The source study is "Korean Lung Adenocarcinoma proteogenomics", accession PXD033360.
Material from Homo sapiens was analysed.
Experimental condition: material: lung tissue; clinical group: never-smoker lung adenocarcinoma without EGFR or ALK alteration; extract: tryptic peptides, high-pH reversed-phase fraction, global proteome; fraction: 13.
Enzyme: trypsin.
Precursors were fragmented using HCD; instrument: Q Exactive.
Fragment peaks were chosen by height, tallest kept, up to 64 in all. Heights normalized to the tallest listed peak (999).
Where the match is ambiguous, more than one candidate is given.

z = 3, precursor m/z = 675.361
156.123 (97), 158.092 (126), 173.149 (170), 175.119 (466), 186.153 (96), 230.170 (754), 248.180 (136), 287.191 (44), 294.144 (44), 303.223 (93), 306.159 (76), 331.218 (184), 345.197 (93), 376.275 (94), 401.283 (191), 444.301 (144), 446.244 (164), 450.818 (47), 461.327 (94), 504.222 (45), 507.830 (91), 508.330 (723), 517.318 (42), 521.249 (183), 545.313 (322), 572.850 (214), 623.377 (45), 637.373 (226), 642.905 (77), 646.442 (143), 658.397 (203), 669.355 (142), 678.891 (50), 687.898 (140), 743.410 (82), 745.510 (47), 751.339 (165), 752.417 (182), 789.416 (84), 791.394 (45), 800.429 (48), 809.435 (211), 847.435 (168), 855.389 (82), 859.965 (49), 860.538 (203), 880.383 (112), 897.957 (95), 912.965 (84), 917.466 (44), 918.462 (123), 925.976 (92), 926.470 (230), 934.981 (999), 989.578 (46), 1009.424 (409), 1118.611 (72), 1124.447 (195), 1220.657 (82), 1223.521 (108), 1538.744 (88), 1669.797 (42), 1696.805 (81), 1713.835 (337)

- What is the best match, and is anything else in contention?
  (tmt)-TLK(tmt)VDEETENTMR
P(correct): 99%

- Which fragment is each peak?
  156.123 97 n/a
158.092 126 y1-NH3
173.149 170 n/a
175.119 466 y1
186.153 96 n/a
230.170 754 whole tag
248.180 136 n/a
287.191 44 n/a
294.144 44 n/a
303.223 93 a1
306.159 76 y2
331.218 184 b1
345.197 93 n/a
376.275 94 n/a
401.283 191 b3^2+
444.301 144 b2
446.244 164 n/a
450.818 47 b4^2+
461.327 94 n/a
504.222 45 y4-NH3
507.830 91 n/a
508.330 723 b5^2+
517.318 42 n/a
521.249 183 y4
545.313 322 n/a
572.850 214 b6^2+
623.377 45 n/a
637.373 226 b7^2+
642.905 77 n/a
646.442 143 n/a
658.397 203 n/a
669.355 142 precursor-H2O^3+
678.891 50 b8-H2O^2+
687.898 140 b8^2+
743.410 82 b9-H2O^2+
745.510 47 n/a
751.339 165 y6
752.417 182 b9^2+
789.416 84 n/a
791.394 45 n/a
800.429 48 b10-H2O^2+
809.435 211 b10^2+
847.435 168 y12^2+
855.389 82 n/a
859.965 49 b11^2+
860.538 203 n/a
880.383 112 y7
897.957 95 n/a
912.965 84 n/a
917.466 44 n/a
918.462 123 n/a
925.976 92 n/a
926.470 230 n/a
934.981 999 n/a
989.578 46 n/a
1009.424 409 y8
1118.611 72 n/a
1124.447 195 y9
1220.657 82 n/a
1223.521 108 y10
1538.744 88 n/a
1669.797 42 n/a
1696.805 81 n/a
1713.835 337 n/a

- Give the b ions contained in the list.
  b1, b2, b3, b4, b5, b6, b7, b8, b9, b10 and b11.

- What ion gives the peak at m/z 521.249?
  m/z 521.249 is labelled y4, which refers to the last 4 residues (NTMR), charge 1+.

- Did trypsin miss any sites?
  The number of missed sites is 1: after K3.

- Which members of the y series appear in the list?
  y1, y2, y4, y6, y7, y8, y9, y10 and y12.